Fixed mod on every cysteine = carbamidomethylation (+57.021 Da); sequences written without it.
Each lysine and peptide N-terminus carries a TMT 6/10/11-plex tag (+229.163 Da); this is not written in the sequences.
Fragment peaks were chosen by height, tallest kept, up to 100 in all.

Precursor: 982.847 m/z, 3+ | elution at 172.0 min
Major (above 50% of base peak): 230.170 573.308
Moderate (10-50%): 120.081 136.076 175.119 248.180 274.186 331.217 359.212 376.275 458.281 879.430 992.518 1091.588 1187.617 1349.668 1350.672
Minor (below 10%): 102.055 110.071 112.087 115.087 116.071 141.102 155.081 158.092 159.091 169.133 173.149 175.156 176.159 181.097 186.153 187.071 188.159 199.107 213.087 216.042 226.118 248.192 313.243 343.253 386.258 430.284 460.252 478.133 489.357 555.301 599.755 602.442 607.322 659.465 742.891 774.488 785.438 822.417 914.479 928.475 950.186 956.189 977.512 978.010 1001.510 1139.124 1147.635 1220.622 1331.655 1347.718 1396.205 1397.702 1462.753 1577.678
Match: EVDPTY[+79.9663]IKIEEVIGAGSFGEVR
Match confidence: 99%
Chemical formula: C124[13C]8H211N28[15N]2O43P
Share of listed intensity explained: 76%
Precursor neutral mass: 2945.519 Da
Peaks accounted for: 175.119 y1, 274.186 y2, 460.252 y4, 607.322 y5, 822.417 y8, 879.430 y9, 992.518 y10, 1091.588 y11, 1220.622 y12, 1349.668 y13, 1462.753 y14, 1187.617 y19(2+), 359.212 b1, 458.281 b2, 573.308 b3, 742.891 b8(2+), 928.475 b11(2+), 978.010 b12(2+), 158.092 y1-NH3, 1331.655 y13-H2O, 555.301 b3-H2O, 331.217 a1, 430.284 a2, 950.186 precursor-H3PO4(3+), 181.097 internal-PT-H2O, 187.071 internal-GE, 199.107 internal-PT, 213.087 internal-DP, 102.055 immonium E, 112.087 immonium R-NH3, 120.081 immonium F, 136.076 immonium Y, 216.042 immonium Y(ph), 230.170 cleaved tag, 1350.672 y13 M+1

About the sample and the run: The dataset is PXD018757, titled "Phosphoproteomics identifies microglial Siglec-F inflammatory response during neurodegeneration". The sample was obtained from Mus musculus. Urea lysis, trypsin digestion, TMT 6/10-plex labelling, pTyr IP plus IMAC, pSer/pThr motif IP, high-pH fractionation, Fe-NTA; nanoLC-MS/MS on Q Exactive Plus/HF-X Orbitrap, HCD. Experimental condition: method: TMT labelled, phosphopeptide enrichment, LC-MS/MS; extract: phosphotyrosine enrichment. Protease for the digest: trypsin. MS/MS fragmentation: HCD.